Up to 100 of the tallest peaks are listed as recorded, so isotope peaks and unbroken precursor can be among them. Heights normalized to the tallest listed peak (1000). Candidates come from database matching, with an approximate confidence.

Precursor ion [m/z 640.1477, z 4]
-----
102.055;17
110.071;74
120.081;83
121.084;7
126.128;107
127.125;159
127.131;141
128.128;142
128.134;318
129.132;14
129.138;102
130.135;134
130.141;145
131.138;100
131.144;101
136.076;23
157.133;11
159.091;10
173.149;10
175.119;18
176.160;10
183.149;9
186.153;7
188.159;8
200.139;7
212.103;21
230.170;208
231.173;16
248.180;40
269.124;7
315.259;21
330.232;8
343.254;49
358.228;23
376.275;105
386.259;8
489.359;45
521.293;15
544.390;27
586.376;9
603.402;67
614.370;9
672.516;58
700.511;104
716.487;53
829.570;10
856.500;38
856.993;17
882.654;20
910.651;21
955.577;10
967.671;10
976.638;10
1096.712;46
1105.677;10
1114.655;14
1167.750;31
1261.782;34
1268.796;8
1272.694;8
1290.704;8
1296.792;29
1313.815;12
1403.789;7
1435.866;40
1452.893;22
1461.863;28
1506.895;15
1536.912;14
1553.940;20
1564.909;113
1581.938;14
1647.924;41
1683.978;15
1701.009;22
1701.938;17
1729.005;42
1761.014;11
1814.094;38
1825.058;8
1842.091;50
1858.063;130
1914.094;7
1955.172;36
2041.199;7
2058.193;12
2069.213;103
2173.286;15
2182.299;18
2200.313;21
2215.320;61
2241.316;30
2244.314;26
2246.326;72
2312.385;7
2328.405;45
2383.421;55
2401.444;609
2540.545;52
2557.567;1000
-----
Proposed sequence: [+229.1629]-LK[+229.1629]PLGEAEREFILNLK[+229.1629]
Assignment confidence: 0.99
PTMs: a TMT 6/10/11-plex tag on the N-terminus, a TMT 6/10/11-plex tag on K2 and a TMT 6/10/11-plex tag on K16
Elemental formula: C110[13C]12H204N25[15N]3O30
Mass error: +0.2 ppm
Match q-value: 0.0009
Protein: Neurolysin, mitochondrial (NLN, Q9BYT8)
Neutral mass: 2556.562 Da
Order not fixed by the main ion series: none
Peak labels: imm. E = 102.055; imm. F = 120.081; imm. F isotope = 121.084; reporter = 126.128; reporter = 127.125; reporter = 127.131; reporter = 128.128; reporter = 128.134; reporter = 129.132; reporter = 129.138; reporter = 130.135; reporter = 130.141; reporter = 131.138; reporter = 131.144; tag ion = 230.170; tag ion isotope = 231.173; a1 = 315.259; b1 = 343.254; y1 = 376.275; y2 = 489.359; y3-NH3 = 586.376; y3 = 603.402; a2 = 672.516; b2 = 700.511; y4 = 716.487; y5 = 829.570; b11-NH3++ = 856.500; a4 = 882.654; b4 = 910.651; b5 = 967.671; y6 = 976.638; b6 = 1096.712; y7 = 1105.677; b7 = 1167.750; y8 = 1261.782; a8 = 1268.796; b8 = 1296.792; b9-NH3 = 1435.866; b9 = 1452.893; y10 = 1461.863; a10 = 1553.940; b10-NH3 = 1564.909; b10 = 1581.938; y12 = 1647.924; a11 = 1701.009; b11 = 1729.005; y13 = 1761.014; a12 = 1814.094; b12-NH3 = 1825.058; b12 = 1842.091; y14 = 1858.063; b13 = 1955.172; b14 = 2069.213; b15 = 2182.299; y15 = 2215.320; p = 2557.567

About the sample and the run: Organism of origin: Homo sapiens. Conditions of this sample: material: esophageal biopsy; multiplexed: Barrett's esophagus, paired adjacent normal and non-Barrett's control biopsies. Proteolysis was carried out with trypsin. MS/MS acquired on Q Exactive HF-X. Where isotope peaks gave a fragment's charge, it was converted to its singly charged m/z.